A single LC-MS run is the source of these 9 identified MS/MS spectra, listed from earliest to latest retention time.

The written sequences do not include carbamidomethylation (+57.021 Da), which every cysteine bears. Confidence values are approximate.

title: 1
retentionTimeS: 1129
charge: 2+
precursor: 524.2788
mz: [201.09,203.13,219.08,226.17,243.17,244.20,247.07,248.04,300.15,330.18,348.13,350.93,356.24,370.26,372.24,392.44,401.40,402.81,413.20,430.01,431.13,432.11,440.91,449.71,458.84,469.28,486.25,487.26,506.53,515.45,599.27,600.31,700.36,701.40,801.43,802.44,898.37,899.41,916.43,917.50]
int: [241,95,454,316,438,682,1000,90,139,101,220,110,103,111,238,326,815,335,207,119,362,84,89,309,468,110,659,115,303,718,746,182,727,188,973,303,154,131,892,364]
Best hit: MDTTINKPK
ID confidence: 99%
Theoretical neutral mass: 1046.5430 Da; Precursor mass error: +0.0 ppm; Cleavages seen: 7 of 8; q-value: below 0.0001; Species: Bacillus subtilis
Peak assignments: 244.20 = y_2; 372.24 = y_3; 486.25 = y_4; 599.27 = y_5; 300.15 = y_5^2; 700.36 = y_6; 350.93 = y_6^2; 801.43 = y_7; 401.40 = y_7^2; 916.43 = y_8; 458.84 = y_8^2; 247.07 = b_2; 348.13 = b_3; 402.81 = b_7^2; 226.17 = y_2-H2O; 469.28 = y_4-NH3; 898.37 = y_8-H2O; 330.18 = b_3-H2O; 431.13 = b_4-H2O; 219.08 = a_2; 515.45 = precursor-H2O^2; 432.11 = b_4-H2O+i; 487.26 = y_4+i; 600.31 = y_5+i; 701.40 = y_6+i; 802.44 = y_7+i; 917.50 = y_8+i

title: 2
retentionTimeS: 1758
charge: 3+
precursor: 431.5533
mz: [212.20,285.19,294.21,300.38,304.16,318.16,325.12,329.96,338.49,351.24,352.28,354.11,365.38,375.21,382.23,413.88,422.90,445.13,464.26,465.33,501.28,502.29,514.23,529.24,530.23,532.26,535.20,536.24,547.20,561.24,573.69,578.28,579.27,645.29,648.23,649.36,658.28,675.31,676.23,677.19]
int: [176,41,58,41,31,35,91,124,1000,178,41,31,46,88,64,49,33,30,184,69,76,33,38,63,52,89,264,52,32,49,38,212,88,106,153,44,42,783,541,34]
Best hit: KGVCSILCAER
ID confidence: 90%
Theoretical neutral mass: 1291.6377 Da; Precursor mass error: +0.3 ppm; Cleavages seen: 7 of 10; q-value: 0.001; Species: Bacillus subtilis
Peak assignments: 304.16 = y_2; 375.21 = y_3; 535.20 = y_4; 648.23 = y_5; 325.12 = y_5^2; 285.19 = b_3; 445.13 = b_4; 532.26 = b_5; 645.29 = b_6; 514.23 = b_5-H2O; 536.24 = y_4+i; 649.36 = y_5+i

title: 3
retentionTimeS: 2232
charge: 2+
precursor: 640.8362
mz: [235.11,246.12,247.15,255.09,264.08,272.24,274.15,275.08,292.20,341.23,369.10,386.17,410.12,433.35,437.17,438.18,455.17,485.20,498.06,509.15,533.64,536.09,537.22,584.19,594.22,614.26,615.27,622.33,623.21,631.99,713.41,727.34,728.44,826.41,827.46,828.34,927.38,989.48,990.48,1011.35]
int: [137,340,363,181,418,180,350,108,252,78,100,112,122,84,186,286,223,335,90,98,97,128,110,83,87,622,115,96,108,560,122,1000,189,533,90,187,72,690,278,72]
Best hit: QYYVIEVNPR
ID confidence: 99%
Theoretical neutral mass: 1279.6561 Da; Precursor mass error: +1.4 ppm; Cleavages seen: 7 of 9; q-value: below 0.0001; Species: Bacillus subtilis
Peak assignments: 272.24 = y_2; 386.17 = y_3; 485.20 = y_4; 614.26 = y_5; 727.34 = y_6; 826.41 = y_7; 989.48 = y_8; 292.20 = b_2; 455.17 = b_3; 255.09 = y_2-NH3; 369.10 = y_3-NH3; 274.15 = b_2-H2O; 437.17 = b_3-H2O; 438.18 = b_3-NH3; 264.08 = a_2; 631.99 = precursor-H2O^2; 615.27 = y_5+i; 728.44 = y_6+i; 827.46 = y_7+i; 990.48 = y_8+i

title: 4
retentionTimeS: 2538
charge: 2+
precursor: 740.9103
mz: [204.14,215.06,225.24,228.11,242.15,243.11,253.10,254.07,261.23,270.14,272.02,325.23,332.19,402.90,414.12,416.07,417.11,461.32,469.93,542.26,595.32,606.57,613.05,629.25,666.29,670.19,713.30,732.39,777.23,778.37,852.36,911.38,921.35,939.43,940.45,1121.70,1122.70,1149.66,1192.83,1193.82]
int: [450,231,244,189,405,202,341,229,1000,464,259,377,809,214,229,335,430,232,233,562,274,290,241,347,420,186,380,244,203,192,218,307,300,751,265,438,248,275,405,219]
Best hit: RIPPMAWSPLAGGK
ID confidence: 99%
Theoretical neutral mass: 1479.8020 Da; Precursor mass error: +2.7 ppm; Cleavages seen: 8 of 13; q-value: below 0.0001; Species: Bacillus subtilis
Peak assignments: 204.14 = y_2; 261.23 = y_3; 332.19 = y_4; 542.26 = y_6; 629.25 = y_7; 606.57 = y_12^2; 270.14 = b_2; 595.32 = b_5; 666.29 = b_6; 852.36 = b_7; 939.43 = b_8; 1149.66 = b_10; 253.10 = b_2-NH3; 242.15 = a_2; 940.45 = b_8+i

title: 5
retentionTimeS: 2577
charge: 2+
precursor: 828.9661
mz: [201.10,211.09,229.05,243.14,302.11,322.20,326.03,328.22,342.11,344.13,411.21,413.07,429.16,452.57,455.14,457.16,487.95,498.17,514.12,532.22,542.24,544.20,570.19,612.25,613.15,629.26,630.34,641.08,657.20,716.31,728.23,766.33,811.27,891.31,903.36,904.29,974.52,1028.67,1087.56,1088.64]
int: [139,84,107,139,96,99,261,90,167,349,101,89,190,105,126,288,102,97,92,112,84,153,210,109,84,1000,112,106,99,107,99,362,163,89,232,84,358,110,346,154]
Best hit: EVDLIIAHHPPIFR
ID confidence: 99%
Theoretical neutral mass: 1655.9148 Da; Precursor mass error: +1.7 ppm; Cleavages seen: 10 of 13; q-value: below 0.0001; Species: Bacillus subtilis
Peak assignments: 322.20 = y_2; 532.22 = y_4; 629.26 = y_5; 766.33 = y_6; 903.36 = y_7; 974.52 = y_8; 487.95 = y_8^2; 1087.56 = y_9; 544.20 = y_9^2; 229.05 = b_2; 344.13 = b_3; 457.16 = b_4; 570.19 = b_5; 891.31 = b_8; 612.25 = y_5-NH3; 211.09 = b_2-H2O; 326.03 = b_3-H2O; 201.10 = a_2; 429.16 = a_4; 542.24 = a_5; 630.34 = y_5+i; 904.29 = y_7+i; 1088.64 = y_9+i

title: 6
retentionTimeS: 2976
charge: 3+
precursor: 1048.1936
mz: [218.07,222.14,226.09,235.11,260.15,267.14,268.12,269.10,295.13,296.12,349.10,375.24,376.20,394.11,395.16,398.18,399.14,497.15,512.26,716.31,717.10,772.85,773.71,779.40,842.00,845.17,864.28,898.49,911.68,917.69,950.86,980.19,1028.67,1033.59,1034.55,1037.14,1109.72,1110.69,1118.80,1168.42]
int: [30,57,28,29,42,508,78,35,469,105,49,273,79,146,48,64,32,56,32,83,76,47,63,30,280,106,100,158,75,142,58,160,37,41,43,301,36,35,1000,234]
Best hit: MYVCGPTVYNYIHIGNARPAIVYDTVR
ID confidence: 90%
Theoretical neutral mass: 3141.5528 Da; Precursor mass error: +2.0 ppm; Cleavages seen: 8 of 26; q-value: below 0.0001; Species: Bacillus subtilis
Peak assignments: 375.24 = y_3; 1033.59 = y_9; 716.31 = y_13^2; 898.49 = y_16^2; 845.17 = y_22^3; 864.28 = y_23^3; 295.13 = b_2; 394.11 = b_3; 267.14 = a_2; 395.16 = b_3+i

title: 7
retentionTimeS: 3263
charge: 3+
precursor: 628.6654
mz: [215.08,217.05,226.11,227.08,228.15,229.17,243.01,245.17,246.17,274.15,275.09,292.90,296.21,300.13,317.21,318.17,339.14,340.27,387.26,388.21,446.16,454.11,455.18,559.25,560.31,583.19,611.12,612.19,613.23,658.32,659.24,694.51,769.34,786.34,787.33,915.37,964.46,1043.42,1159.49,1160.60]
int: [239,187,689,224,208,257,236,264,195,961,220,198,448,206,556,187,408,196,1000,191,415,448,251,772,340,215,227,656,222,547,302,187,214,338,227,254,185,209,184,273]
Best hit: LCIPQIDEEQVLEGLK
ID confidence: 99%
Theoretical neutral mass: 1882.9710 Da; Precursor mass error: +1.8 ppm; Cleavages seen: 10 of 15; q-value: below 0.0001; Species: Bacillus subtilis
Peak assignments: 317.21 = y_3; 446.16 = y_4; 559.25 = y_5; 658.32 = y_6; 786.34 = y_7; 915.37 = y_8; 1159.49 = y_10; 274.15 = b_2; 387.26 = b_3; 612.19 = b_5; 300.13 = y_3-NH3; 769.34 = y_7-NH3; 243.01 = y_2-NH3 or b_4^2; 388.21 = b_3+i; 560.31 = y_5+i; 613.23 = b_5+i; 659.24 = y_6+i

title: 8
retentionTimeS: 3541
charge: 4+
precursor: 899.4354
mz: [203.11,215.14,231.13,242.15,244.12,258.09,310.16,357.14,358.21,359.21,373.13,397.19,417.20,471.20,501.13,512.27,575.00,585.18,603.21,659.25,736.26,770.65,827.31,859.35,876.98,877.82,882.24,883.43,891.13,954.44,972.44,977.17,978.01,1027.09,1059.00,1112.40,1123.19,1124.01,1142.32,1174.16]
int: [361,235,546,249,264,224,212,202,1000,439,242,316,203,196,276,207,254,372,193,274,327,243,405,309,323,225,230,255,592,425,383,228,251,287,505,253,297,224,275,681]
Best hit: TEEGWIYAEGLTEYTVDEENRLLM[+15.9949]AGHLPGGK
ID confidence: 90%
Theoretical neutral mass: 3593.6984 Da; Precursor mass error: +3.9 ppm; Cleavages seen: 12 of 31; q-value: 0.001; Species: Bacillus subtilis
Peak assignments: 358.21 = y_4; 471.20 = y_5; 736.26 = y_8; 883.43 = y_9; 876.98 = y_16^2; 977.17 = y_18^2; 1059.00 = y_19^2; 1123.19 = y_20^2; 231.13 = b_2; 417.20 = b_4; 603.21 = b_5; 1112.40 = b_29^3; 244.12 = y_3-NH3; 203.11 = a_2; 585.18 = y_16^3 or b_5-H2O

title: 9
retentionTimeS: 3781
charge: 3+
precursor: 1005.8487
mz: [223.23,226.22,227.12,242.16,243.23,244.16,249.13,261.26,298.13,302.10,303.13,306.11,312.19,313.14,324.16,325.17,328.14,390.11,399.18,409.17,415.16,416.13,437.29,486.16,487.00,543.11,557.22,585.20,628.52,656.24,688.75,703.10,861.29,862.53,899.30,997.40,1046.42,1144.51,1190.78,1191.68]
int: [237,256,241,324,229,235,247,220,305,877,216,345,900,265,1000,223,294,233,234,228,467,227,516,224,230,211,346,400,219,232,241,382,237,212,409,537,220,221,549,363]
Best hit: VSHLPDDQFLDHIIQLGGMPAELVENK
ID confidence: 90%
Theoretical neutral mass: 3014.5172 Da; Precursor mass error: +2.4 ppm; Cleavages seen: 7 of 26; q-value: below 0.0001; Species: Bacillus subtilis
Peak assignments: 261.26 = y_2; 390.11 = y_3; 899.30 = y_8; 1144.51 = y_11; 324.16 = b_3; 437.29 = b_4; 703.10 = b_12^2; 244.16 = y_2-NH3; 306.11 = b_3-H2O; 409.17 = a_4

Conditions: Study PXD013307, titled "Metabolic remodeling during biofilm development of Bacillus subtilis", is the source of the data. The material is from Bacillus subtilis subsp. subtilis NCIB 3610 = ATCC 6051 = DSM 10. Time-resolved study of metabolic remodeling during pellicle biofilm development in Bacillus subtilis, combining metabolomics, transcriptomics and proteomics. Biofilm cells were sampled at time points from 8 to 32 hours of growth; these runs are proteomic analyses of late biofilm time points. Experimental condition: strain: NCIB 3610; material: pellicle biofilm cells; time: 28 h. The protease here was trypsin. Fragmentation by HCD. Fragment tolerance: 0.5 m/z.